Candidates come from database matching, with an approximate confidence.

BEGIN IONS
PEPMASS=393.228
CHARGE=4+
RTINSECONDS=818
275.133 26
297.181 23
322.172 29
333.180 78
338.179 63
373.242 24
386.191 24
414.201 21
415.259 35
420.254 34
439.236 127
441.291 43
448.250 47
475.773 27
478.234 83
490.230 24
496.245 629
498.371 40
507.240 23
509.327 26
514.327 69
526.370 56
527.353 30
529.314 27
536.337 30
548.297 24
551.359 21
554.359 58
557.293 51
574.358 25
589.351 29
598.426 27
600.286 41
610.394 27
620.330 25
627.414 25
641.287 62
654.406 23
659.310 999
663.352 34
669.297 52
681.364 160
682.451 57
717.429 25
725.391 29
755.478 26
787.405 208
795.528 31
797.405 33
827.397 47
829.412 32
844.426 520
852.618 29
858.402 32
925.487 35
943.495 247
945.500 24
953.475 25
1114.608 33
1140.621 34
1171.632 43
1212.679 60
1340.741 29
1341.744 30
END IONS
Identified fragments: 338.179: y2 +RY | 439.236: y3 +T | 496.245: y4 +G | 659.310: y5 +Y | 787.405: y6 +K | 844.426: y7 +G | 943.495: y8 +V | 557.293: y10(2+) +GI | 1212.679: y11 +V | 1340.741: y12 +K | 514.327: b5 | 627.414: b6 +I | 478.234: y4-H2O | 641.287: y5-H2O | 827.397: y7-NH3 | 414.201: y7-NH3(2+) | 925.487: y8-H2O | 548.297: y10-H2O(2+) | 610.394: b6-NH3 | 529.314: b10-NH3(2+) | 448.250: int(VGKY) | 1341.744: y12+i
Best hit: TKKVGIVGKYGTRY (very high, 99%)
Mods: none | Molecular formula: C72H120N20O19 | Backbone bonds with an ion: 11 of 13 | Species: Homo sapiens | Observed mass: 1568.883 Da | Order not fixed by the main ion series: T1-K2, R13-Y14

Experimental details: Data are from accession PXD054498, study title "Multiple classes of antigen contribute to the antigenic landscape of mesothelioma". Sample: Homo sapiens. Experimental condition: material: pleural effusion cells; clinical group: epithelioid malignant pleural mesothelioma; extract: HLA class I peptides (W6/32 immunoprecipitation). Measurement was carried out with no protease digestion. Instrument used: Bruker Daltonics timsTOF series.